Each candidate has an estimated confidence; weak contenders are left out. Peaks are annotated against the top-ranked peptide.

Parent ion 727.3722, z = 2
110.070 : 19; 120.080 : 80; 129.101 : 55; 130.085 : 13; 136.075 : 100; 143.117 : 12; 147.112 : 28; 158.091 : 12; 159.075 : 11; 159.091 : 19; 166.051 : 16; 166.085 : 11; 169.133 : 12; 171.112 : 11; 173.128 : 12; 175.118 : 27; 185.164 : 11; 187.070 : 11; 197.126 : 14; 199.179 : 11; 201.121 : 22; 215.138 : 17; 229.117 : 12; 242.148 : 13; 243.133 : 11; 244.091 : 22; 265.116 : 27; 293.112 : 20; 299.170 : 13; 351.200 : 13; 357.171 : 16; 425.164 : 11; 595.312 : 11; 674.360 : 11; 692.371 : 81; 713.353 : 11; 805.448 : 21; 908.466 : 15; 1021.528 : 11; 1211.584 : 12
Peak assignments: {"immonium Y": 136.08, "y6": 692.37, "immonium F": 120.08, "y1-H2O": 129.10, "y1": 147.11, "a2": 265.12, "int(DQ)": 244.09, "y7": 805.45, "b2": 293.11, "int(DQI)": 357.17, "int(QI)": 242.15, "y1-NH3": 130.09, "y3": 351.20, "y5": 595.31}
Best hit: YEDQILPPFFGK
Probability correct: 99%
Modified residues: none
Elemental formula: C71H100N14O19
Stretches of unproven order: Y1-E2, D3-I5, P8-F9, F10-G11

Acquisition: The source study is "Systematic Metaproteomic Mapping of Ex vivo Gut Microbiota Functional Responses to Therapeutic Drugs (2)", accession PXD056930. The sample: organism: human gut metagenome; material: feces (ex vivo cultured gut microbiota). Digested with trypsin. Mass spectrometer Orbitrap Exploris 480, fragmentation HCD.